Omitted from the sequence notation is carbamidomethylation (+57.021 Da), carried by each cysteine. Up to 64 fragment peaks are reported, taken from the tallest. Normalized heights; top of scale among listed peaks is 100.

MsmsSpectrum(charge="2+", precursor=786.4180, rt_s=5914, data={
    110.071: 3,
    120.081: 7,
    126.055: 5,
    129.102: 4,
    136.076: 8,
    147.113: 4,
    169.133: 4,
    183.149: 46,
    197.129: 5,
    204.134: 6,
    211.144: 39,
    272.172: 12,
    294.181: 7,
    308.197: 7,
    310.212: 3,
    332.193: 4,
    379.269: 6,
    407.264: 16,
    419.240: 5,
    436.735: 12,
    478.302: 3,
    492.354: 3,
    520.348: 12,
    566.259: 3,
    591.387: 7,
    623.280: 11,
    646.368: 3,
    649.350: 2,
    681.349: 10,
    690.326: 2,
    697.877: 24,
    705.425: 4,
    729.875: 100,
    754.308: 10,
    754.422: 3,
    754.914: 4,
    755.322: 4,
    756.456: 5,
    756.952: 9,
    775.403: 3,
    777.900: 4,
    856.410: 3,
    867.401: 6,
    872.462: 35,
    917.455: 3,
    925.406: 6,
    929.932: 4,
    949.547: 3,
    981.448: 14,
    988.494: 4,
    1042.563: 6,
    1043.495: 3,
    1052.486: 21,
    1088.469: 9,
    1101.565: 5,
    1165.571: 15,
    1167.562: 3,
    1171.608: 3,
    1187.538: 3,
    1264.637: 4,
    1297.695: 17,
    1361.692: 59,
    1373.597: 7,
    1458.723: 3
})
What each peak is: 129.10 (y1-H2O+), 147.11 (y1+), 169.13 (internal PV-CO), 183.15 (a2+), 197.13 (internal PV), 204.13 (y2+), 211.14 (b2+), 294.18 (internal PPV), 308.20 (b3+), 310.21 (internal PVL), 332.19 (y4+), 379.27 (a4+), 407.26 (b4+), 478.30 (internal PPVLA), 492.35 (a5+), 520.35 (b5+), 566.26 (y6+), 591.39 (b6+), 623.28 (y7+), 649.35 (y14-CH4SO++), 681.35 (y14++), 690.33 (y8-CH4SO+), 697.88 (y15-CH4SO++), 705.43 (b7+), 729.88 (y15++), 754.42 (parent-CH4SO++), 777.90 (parent-NH3++), 867.40 (y9+), 917.46 (y10-CH4SO+), 949.55 (b9+), 981.45 (y10+), 988.49 (y11-CH4SO+), 1052.49 (y11+), 1101.57 (y12-CH4SO+), 1165.57 (y12+), 1264.64 (y13+), 1297.70 (y14-CH4SO+), 1361.69 (y14+)
Sequence: LPPVLANLMGSM[Oxidation]GAGK, 0.99
Modified residues: oxidation on M12
Molecular formula: C68H118N18O20S2
Mass error: +0.2 ppm
Share of listed intensity explained: 74%
Protein's organism: Homo sapiens
Order taken from the database: L8-M9, S11-M12, G13-A14

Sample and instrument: The sample was sourced from Homo sapiens. Sample details: strain: U2OS; treatment: hydroxyurea; time: 2 h; extract: His10-SUMO-2 conjugate purification (denaturing). Proteolytic enzyme: trypsin. The peptide ions were fragmented by HCD.